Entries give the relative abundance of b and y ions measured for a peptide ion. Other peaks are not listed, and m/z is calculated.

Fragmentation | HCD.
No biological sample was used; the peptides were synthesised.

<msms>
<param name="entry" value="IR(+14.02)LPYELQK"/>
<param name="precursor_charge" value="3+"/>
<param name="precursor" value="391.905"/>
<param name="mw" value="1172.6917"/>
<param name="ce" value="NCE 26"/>
<mzs>147.11 199.15 247.68 275.17 284.21 388.26 389.21 393.73 397.29 494.34 517.30 530.81 657.41 680.36 777.41 786.45</mzs>
<intensities>160 70 150 90 150 250 60 10 999 20 410 70 230 210 40 100</intensities>
<label>"y1+" "b3++" "b4++" "y2+" "b2+" "y3+" "y6++" "b6++" "b3+" "b4+" "y4+" "y8++" "b5+" "y5+" "y6+" "b6+"</label>
</msms>

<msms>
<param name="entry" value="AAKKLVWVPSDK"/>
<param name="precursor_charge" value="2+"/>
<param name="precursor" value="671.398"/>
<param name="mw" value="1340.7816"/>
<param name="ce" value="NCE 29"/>
<mzs>143.08 147.11 262.14 271.18 349.17 399.27 446.22 497.32 512.36 536.31 545.29 598.35 600.36 611.42 635.88 731.37 797.50 830.44 896.57 943.52 993.62 1071.62 1195.68</mzs>
<intensities>20 200 100 50 60 130 999 20 200 60 160 110 250 220 70 230 110 290 400 330 20 220 40</intensities>
<label>"b2+" "y1+" "y2+" "b3+" "y3+" "b4+" "y4+" "b9++" "b5+" "y9++" "y5+" "b11++" "y10++" "b6+" "y11++" "y6+" "b7+" "y7+" "b8+" "y8+" "b9+" "y9+" "b11+"</label>
</msms>

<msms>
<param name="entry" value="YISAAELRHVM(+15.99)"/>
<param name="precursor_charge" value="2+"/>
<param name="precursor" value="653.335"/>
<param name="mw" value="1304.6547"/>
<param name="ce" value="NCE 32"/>
<mzs>166.05 265.12 277.15 364.19 402.18 506.26 515.26 521.28 558.28 570.81 571.80 671.37 800.41 871.45 904.49 942.48 1029.51 1041.55 1140.62 1142.60</mzs>
<intensities>589 90 260 110 40 70 340 60 90 60 70 170 200 230 50 170 999 100 40 50</intensities>
<label>"y1+" "y2+" "b2+" "b3+" "y3+" "b5+" "y9++" "b9++" "y4+" "b10++" "y10++" "y5+" "y6+" "y7+" "b8+" "y8+" "y9+" "b9+" "b10+" "y10+"</label>
</msms>

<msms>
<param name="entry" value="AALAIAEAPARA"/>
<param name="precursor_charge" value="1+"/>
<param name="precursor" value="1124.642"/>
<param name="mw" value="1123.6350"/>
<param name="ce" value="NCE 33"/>
<mzs>143.08 246.16 256.17 317.19 327.20 414.25 440.29 485.28 511.32 614.33 640.37 685.36 711.40 798.45 869.48 982.57 1035.59 1053.61</mzs>
<intensities>10 40 240 20 559 320 200 819 160 50 160 50 100 30 40 20 130 999</intensities>
<label>"b2+" "y2+" "b3+" "y3+" "b4+" "y4+" "b5+" "y5+" "b6+" "y6+" "b7+" "y7+" "b8+" "y8+" "y9+" "y10+" "b11+" "y11+"</label>
</msms>

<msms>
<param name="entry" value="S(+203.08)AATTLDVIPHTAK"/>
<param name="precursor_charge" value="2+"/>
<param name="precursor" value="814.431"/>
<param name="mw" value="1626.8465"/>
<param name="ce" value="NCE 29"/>
<mzs>147.11 218.15 319.20 456.26 547.81 553.31 598.34 633.86 666.39 741.38 765.46 880.49 993.57 1094.62 1195.67 1266.71</mzs>
<intensities>20 20 50 50 50 999 80 50 190 80 150 360 210 180 80 50</intensities>
<label>"y1+" "y2+" "y3+" "y4+" "y10++" "y5+" "y11++" "y12++" "y6+" "b13++" "y7+" "y8+" "y9+" "y10+" "y11+" "y12+"</label>
</msms>

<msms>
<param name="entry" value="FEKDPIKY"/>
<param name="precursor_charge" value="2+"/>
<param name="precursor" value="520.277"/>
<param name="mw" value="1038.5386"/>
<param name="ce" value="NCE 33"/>
<mzs>182.08 277.12 310.18 382.22 405.21 423.26 520.24 520.31 617.29 635.34 730.38 763.43 892.48</mzs>
<intensities>999 256 975 110 110 85 816 536 231 183 646 524 171</intensities>
<label>"y1+" "b2+" "y2+" "y6++" "b3+" "y3+" "b4+" "y4+" "b5+" "y5+" "b6+" "y6+" "y7+"</label>
</msms>

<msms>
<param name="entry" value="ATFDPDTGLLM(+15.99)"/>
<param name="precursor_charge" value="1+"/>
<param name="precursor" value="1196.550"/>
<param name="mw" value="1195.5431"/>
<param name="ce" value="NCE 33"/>
<mzs>166.05 173.09 279.14 392.22 435.19 449.24 550.29 748.31 762.37 805.34 918.42 1031.50</mzs>
<intensities>669 380 999 110 400 130 340 200 709 360 320 70</intensities>
<label>"y1+" "b2+" "y2+" "y3+" "b4+" "y4+" "y5+" "b7+" "y7+" "b8+" "b9+" "b10+"</label>
</msms>

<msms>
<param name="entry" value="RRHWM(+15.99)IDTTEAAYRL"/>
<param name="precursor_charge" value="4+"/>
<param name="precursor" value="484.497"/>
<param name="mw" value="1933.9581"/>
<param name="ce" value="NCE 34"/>
<mzs>132.10 157.11 225.64 261.66 261.80 288.20 297.17 313.21 318.68 337.84 371.52 392.20 448.74 450.27 451.27 506.25 522.30 556.77 593.34 607.30 650.32 671.82 707.34 722.38 823.43</mzs>
<intensities>140 10 30 70 20 190 40 20 30 100 20 160 90 10 799 909 999 210 959 160 30 420 60 260 20</intensities>
<label>"y1+" "b2++" "b3++" "y4++" "b5+++" "y2+" "y5++" "b2+" "b4++" "b7+++" "b8+++" "b5++" "b6++" "b3+" "y3+" "b7++" "y4+" "b8++" "y5+" "b9++" "y11++" "b10++" "b11++" "y6+" "y7+"</label>
</msms>

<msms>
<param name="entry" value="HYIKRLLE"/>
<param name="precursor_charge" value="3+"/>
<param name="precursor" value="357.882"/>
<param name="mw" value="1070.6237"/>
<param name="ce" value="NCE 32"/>
<mzs>148.06 261.14 301.13 349.71 386.26 406.25 414.21 462.79 467.79 530.33 658.42 698.41 771.51 811.49</mzs>
<intensities>999 70 579 599 20 250 140 160 80 150 240 90 60 30</intensities>
<label>"y1+" "y2+" "b2+" "b5++" "y6++" "b6++" "b3+" "b7++" "y7++" "y4+" "y5+" "b5+" "y6+" "b6+"</label>
</msms>